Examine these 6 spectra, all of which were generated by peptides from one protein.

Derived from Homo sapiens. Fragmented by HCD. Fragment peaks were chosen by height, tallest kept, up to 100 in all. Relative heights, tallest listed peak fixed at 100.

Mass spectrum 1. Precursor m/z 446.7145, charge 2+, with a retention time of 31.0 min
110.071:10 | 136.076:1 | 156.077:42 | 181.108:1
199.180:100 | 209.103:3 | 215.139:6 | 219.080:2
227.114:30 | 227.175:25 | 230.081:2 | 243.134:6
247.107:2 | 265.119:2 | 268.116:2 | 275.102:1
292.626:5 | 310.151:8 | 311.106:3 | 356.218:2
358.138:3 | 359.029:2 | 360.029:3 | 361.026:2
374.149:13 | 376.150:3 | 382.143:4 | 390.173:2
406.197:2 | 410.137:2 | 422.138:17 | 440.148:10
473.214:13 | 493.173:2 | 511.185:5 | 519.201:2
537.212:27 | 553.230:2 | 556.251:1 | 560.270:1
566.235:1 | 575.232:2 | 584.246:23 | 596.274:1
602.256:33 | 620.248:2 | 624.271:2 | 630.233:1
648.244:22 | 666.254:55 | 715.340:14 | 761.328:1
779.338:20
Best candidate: LLEYM(+15.99)AH
Conf.: secure
Next best: none close
Peak labels: [(110.07, "H immonium"), (136.08, "Y immonium"), (156.08, "y1+"), (199.18, "a2+"), (209.10, "y2-H2O+"), (215.14, "int(LE-CO)"), (219.08, "int(M(+15.99)A)"), (227.11, "y2+"), (227.18, "b2+"), (243.13, "int(LE)"), (310.15, "y3-CH4SO+"), (311.11, "int(YM(+15.99))"), (356.22, "b3+"), (374.15, "y3+"), (382.14, "int(YM(+15.99)A)"), (390.17, "y6++"), (406.20, "int(LEY)"), (422.14, "int(EYM(+15.99)-H2O)"), (440.15, "int(EYM(+15.99))"), (473.21, "y4-CH4SO+"), (511.19, "int(EYM(+15.99)A)"), (519.20, "y4-H2O+"), (537.21, "y4+"), (553.23, "int(LEYM(+15.99))"), (602.26, "y5-CH4SO+"), (648.24, "y5-H2O+"), (666.25, "y5+"), (715.34, "y6-CH4SO+"), (761.33, "y6-H2O+"), (779.34, "y6+")]

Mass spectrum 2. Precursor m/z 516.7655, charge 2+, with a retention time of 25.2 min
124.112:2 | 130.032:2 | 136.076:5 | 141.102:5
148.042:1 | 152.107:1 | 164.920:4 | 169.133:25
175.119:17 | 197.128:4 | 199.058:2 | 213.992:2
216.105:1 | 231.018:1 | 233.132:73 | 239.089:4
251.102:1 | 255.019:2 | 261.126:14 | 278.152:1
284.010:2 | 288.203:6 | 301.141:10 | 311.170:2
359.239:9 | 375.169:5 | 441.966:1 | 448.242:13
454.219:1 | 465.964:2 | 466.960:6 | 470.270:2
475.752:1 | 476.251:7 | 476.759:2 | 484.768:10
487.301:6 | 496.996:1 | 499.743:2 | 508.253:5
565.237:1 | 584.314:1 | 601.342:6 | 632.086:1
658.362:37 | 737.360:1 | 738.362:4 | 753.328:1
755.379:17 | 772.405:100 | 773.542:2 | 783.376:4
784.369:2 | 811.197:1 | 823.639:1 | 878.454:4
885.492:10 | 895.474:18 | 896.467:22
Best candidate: M(+15.99)INGNQAIR
Conf.: secure
Next best: none close
Peak labels: [(175.12, "y1+"), (197.13, "b2-CH4SO+"), (233.13, "a2+"), (261.13, "b2+"), (288.20, "y2+"), (311.17, "b3-CH4SO+"), (359.24, "y3+"), (375.17, "b3+"), (470.27, "y4-NH3+"), (484.77, "precursor-CH4SO++"), (487.30, "y4+"), (508.25, "precursor-NH3++"), (584.31, "y5-NH3+"), (601.34, "y5+"), (658.36, "y6+"), (755.38, "y7-NH3+"), (772.41, "y7+"), (885.49, "y8+")]

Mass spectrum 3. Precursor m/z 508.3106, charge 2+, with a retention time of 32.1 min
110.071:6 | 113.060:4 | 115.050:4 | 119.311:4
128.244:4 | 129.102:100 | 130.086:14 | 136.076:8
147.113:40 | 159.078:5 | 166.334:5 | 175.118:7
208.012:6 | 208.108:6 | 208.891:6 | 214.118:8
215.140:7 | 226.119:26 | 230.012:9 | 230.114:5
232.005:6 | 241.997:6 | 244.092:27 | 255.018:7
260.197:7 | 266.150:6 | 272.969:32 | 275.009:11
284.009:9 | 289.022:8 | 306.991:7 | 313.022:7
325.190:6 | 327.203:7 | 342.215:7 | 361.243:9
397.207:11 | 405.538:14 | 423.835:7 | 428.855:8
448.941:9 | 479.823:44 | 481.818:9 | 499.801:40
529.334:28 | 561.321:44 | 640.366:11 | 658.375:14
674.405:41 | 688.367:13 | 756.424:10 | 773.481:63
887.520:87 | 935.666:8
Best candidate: KNVIAETIK
Conf.: secure
Next best: none close
Peak labels: [(129.10, "y1-H2O+"), (130.09, "y1-NH3+"), (147.11, "y1+"), (214.12, "int(NV)"), (215.14, "int(TI)"), (226.12, "b2-NH3+"), (260.20, "y2+"), (325.19, "b3-NH3+"), (327.20, "int(NVI)"), (342.22, "b3+"), (361.24, "y3+"), (499.80, "precursor-NH3++"), (561.32, "y5+"), (674.41, "y6+"), (756.42, "b7+"), (773.48, "y7+"), (887.52, "y8+")]

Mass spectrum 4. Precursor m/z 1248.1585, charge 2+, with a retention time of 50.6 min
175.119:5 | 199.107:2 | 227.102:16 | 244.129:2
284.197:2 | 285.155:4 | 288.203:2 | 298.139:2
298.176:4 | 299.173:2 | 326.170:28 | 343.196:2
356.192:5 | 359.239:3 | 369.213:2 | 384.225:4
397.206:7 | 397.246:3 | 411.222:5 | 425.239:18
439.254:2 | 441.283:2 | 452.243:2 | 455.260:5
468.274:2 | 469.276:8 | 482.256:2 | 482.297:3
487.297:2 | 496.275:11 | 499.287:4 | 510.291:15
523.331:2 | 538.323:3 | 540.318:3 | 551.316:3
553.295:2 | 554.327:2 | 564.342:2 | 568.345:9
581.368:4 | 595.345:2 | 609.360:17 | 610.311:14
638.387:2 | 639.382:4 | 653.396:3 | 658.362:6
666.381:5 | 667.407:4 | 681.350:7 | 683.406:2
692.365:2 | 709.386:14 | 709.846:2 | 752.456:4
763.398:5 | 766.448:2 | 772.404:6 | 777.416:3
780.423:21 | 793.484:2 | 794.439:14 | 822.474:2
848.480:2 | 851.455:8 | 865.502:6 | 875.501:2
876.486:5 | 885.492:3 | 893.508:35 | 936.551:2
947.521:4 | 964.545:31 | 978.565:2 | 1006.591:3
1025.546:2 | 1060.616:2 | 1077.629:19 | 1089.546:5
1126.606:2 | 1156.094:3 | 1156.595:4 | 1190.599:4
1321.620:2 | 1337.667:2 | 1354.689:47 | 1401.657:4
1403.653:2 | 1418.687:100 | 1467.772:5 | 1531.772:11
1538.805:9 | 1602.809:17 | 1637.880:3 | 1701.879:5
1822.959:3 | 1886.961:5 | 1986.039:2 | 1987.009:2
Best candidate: IAPEVVGQVAIPMTGM(+15.99)INGNQAIR
Conf.: secure
Next best: none close
Peak labels: [(175.12, "y1+"), (199.11, "int(PE-CO)"), (227.10, "int(PE)"), (284.20, "int(VAI)"), (285.16, "int(VGQ)"), (288.20, "y2+"), (298.14, "int(APE)"), (299.17, "int(QVA)"), (326.17, "int(PEV)"), (356.19, "int(GQVA)"), (359.24, "y3+"), (384.23, "int(VVGQ)"), (397.21, "int(APEV)"), (411.22, "b4+"), (425.24, "int(PEVV)"), (482.30, "a5+"), (487.30, "y4+"), (510.29, "b5+"), (581.37, "a6+"), (609.36, "b6+"), (638.39, "a7+"), (658.36, "y6+"), (666.38, "b7+"), (709.85, "y13++"), (766.45, "a8+"), (772.40, "y7+"), (777.42, "b8-NH3+"), (794.44, "b8+"), (875.50, "b9-H2O+"), (876.49, "b9-NH3+"), (885.49, "y8+"), (893.51, "b9+"), (936.55, "a10+"), (947.52, "b10-NH3+"), (964.55, "b10+"), (1025.55, "y10-CH4SO+"), (1077.63, "b11+"), (1089.55, "y10+"), (1156.09, "y22++"), (1156.60, "y22++ M+1"), (1190.60, "y11+"), (1354.69, "y13-CH4SO+"), (1401.66, "y13-NH3+"), (1418.69, "y13+"), (1467.77, "y14-CH4SO+"), (1531.77, "y14+"), (1538.81, "y15-CH4SO+"), (1602.81, "y15+"), (1637.88, "y16-CH4SO+"), (1701.88, "y16+"), (1822.96, "y18-CH4SO+"), (1886.96, "y18+"), (1986.04, "y19+")]

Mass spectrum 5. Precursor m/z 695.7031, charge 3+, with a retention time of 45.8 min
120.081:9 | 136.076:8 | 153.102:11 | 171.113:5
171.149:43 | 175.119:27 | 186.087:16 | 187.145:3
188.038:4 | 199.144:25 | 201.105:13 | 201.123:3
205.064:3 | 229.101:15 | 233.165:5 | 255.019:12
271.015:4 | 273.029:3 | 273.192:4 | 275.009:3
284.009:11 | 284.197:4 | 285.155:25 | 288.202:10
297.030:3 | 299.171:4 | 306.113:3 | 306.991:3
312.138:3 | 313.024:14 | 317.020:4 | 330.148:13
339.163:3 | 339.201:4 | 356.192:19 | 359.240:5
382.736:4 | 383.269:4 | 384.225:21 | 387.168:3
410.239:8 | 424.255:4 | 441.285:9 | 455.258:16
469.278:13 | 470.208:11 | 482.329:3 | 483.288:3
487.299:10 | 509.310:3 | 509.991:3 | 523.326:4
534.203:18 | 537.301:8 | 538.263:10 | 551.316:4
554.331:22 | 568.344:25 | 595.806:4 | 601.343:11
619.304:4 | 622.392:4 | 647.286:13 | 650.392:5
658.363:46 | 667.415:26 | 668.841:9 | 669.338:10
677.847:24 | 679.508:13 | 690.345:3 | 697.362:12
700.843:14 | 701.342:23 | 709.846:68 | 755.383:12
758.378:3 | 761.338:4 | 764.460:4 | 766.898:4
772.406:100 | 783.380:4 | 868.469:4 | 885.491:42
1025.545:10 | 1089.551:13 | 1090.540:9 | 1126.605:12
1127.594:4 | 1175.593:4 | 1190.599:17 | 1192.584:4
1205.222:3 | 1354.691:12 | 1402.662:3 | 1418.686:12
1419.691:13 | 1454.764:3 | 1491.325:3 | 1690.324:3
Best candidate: VVGQVAIPMTGM(+15.99)INGNQAIR
Conf.: secure
Next best: none close
Peak labels: [(171.11, "int(VA)"), (171.15, "a2+"), (175.12, "y1+"), (186.09, "int(GQ)"), (199.14, "b2+"), (201.11, "int(PM-CO)"), (205.06, "int(GM(+15.99))"), (229.10, "int(PM)"), (284.20, "int(VAI)"), (285.16, "int(VGQ)"), (288.20, "y2+"), (299.17, "int(QVA)"), (306.11, "int(TGM(+15.99))"), (312.14, "int(PMT-H2O)"), (330.15, "int(PMT)"), (356.19, "int(GQVA)"), (359.24, "y3+"), (384.23, "b4+"), (387.17, "int(PMTG)"), (483.29, "b5+"), (487.30, "y4+"), (534.20, "int(PMTGM(+15.99))"), (537.30, "b6-NH3+"), (554.33, "b6+"), (595.81, "y11++"), (601.34, "y5+"), (647.29, "int(PMTGM(+15.99)I)"), (650.39, "b7-NH3+"), (658.36, "y6+"), (667.42, "b7+"), (677.85, "y13-CH4SO++"), (700.84, "y13-H2O++"), (701.34, "y13-NH3++"), (709.85, "y13++"), (755.38, "y7-NH3+"), (764.46, "b8+"), (772.41, "y7+"), (868.47, "y8-NH3+"), (885.49, "y8+"), (1025.55, "y10-CH4SO+"), (1089.55, "y10+"), (1190.60, "y11+"), (1354.69, "y13-CH4SO+"), (1418.69, "y13+"), (1419.69, "y13+ M+1")]

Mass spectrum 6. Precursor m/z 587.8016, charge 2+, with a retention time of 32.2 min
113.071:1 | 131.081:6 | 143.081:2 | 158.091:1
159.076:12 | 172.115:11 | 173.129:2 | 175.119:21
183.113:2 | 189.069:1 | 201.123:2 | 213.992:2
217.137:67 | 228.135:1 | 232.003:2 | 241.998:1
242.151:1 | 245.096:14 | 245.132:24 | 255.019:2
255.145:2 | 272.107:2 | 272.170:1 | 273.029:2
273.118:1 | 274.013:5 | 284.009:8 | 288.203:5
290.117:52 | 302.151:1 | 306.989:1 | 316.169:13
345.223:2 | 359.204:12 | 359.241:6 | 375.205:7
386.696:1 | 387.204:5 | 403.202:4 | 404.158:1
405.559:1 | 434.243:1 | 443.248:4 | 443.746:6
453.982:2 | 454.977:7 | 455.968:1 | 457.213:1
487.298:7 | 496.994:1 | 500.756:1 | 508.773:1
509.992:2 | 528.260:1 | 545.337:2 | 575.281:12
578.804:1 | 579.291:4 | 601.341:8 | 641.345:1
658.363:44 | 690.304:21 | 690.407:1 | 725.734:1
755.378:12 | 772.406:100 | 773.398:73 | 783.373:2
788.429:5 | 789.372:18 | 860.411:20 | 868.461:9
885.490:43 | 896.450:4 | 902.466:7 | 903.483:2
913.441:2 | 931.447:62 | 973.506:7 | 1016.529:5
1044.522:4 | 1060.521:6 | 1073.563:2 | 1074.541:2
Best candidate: TGMINGNQAIR
Conf.: secure
Next best: none close
Peak labels: [(131.08, "a2+"), (158.09, "y1-NH3+"), (159.08, "b2+"), (175.12, "y1+"), (189.07, "int(GM)"), (228.14, "int(IN)"), (272.11, "b3-H2O+"), (288.20, "y2+"), (290.12, "b3+"), (302.15, "int(GMI)"), (359.24, "y3+"), (375.21, "a4+"), (403.20, "b4+"), (443.25, "y8++"), (487.30, "y4+"), (508.77, "y9++"), (579.29, "precursor-NH3++"), (601.34, "y5+"), (658.36, "y6+"), (755.38, "y7-NH3+"), (772.41, "y7+"), (868.46, "y8-NH3+"), (885.49, "y8+"), (1016.53, "y9+")]
Further peaks fit a co-eluting peptide: MIAAVDTDSPR [z=2] - b2+ 245.13, y2+ 272.17, b3+ 316.17, y3+ 359.20, b4+ 387.20, y5+ 575.28, y6+ 690.30, y7+ 789.37, y8+ 860.41, y9+ 931.45

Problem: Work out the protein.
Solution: Bcl-2-like protein 15 (BCL2L15, Q5TBC7).

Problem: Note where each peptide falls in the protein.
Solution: KNVIAETIK (73-81), LLEYMAH (119-125), IAPEVVGQVAIPMTGMINGNQAIR (126-149), VVGQVAIPMTGMINGNQAIR (130-149), TGMINGNQAIR (139-149), MINGNQAIR (141-149).

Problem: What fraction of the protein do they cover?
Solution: Covered residues: 40/163 (25%).